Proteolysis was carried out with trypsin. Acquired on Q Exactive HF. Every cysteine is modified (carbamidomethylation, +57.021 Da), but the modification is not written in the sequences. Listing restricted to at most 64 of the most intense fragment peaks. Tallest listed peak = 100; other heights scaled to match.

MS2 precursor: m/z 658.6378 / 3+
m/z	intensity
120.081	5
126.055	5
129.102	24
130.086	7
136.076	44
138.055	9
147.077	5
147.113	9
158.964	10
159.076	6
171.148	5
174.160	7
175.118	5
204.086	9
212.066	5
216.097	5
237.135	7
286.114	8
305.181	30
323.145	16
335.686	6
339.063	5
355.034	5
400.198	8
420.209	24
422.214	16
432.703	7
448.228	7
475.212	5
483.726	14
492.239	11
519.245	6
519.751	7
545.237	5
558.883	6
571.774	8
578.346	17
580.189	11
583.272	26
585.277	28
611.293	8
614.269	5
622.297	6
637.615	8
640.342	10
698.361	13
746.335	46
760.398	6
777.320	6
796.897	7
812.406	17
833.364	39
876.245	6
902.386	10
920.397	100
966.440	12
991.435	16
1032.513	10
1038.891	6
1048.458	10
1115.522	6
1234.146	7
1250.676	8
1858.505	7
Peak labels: 129.10 [y1-H2O], 130.09 [y1-NH3], 136.08 [imm(Y)], 147.11 [y1], 159.08 [internal AS], 216.10 [internal GAS], 237.14 [internal HV], 286.11 [internal NNG], 305.18 [y3], 323.15 [b3], 400.20 [internal HVY], 420.21 [y4], 422.21 [b4], 483.73 [b9-NH3^2], 492.24 [b9^2], 519.25 [b10-NH3^2], 519.75 [b10-NH3^2 M+1], 583.27 [y5], 585.28 [b5], 698.36 [b6], 746.34 [y6], 812.41 [b7], 833.36 [y7], 902.39 [y8-H2O], 920.40 [y8], 966.44 [b9-NH3], 991.44 [y9], 1048.46 [y10]
Candidate: GQHVYLNNGASSYYDGTK 0.99
Chemical formula: C86H124N24O30
Precursor error: +0.0 ppm
Intensity explained: 69%
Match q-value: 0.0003
Neutral mass: 1972.892 Da
Residues the ladder does not order: G1-H3, G16-T17